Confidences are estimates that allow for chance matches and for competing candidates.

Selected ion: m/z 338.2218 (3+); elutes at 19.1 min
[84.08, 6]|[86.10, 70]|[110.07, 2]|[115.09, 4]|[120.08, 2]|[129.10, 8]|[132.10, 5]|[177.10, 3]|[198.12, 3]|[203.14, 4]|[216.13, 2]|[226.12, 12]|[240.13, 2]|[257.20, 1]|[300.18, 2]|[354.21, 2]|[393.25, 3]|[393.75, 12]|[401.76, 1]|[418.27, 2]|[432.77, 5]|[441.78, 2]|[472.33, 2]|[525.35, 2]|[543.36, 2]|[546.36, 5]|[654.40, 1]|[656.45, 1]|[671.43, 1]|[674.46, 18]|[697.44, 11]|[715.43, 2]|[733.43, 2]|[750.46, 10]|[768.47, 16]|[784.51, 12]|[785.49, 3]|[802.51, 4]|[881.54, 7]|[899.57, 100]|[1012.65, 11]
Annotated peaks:
  132.10 y1 +L
  203.14 y2 +A
  418.27 y4 +SK
  546.36 y5 +K
  674.46 y6 +K
  802.51 y7 +Q
  401.76 y7(2+)
  899.57 y8 +P
  881.54 b8
  656.45 y6-H2O
  784.51 y7-H2O
  785.49 y7-NH3
  393.25 y7-NH3(2+)
  441.78 y8-NH3(2+)
  432.77 b8-NH3(2+)
  1012.65 precursor
  198.12 PQ-CO internal
  216.13 KS internal
  226.12 PQ internal
  257.20 KK internal
  354.21 PQK internal
  472.33 KKSK internal
  697.44 PQKKSK internal
  84.08 K-NH3 immonium
  86.10 L/I immonium
Putative peptide: LPQKKSKAL
Probability correct: 99%
Mods: none
Matched intensity: 81%
Backbone bonds with an ion: 7 of 8
Organism: Homo sapiens
Measured neutral mass: 1011.644 Da

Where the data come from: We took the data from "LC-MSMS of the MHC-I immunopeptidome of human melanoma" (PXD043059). The specimen is from Homo sapiens. The sample: extract: MHC class I immunoprecipitated peptides. Digestion enzyme: none used. Spectrometer: orbitrap.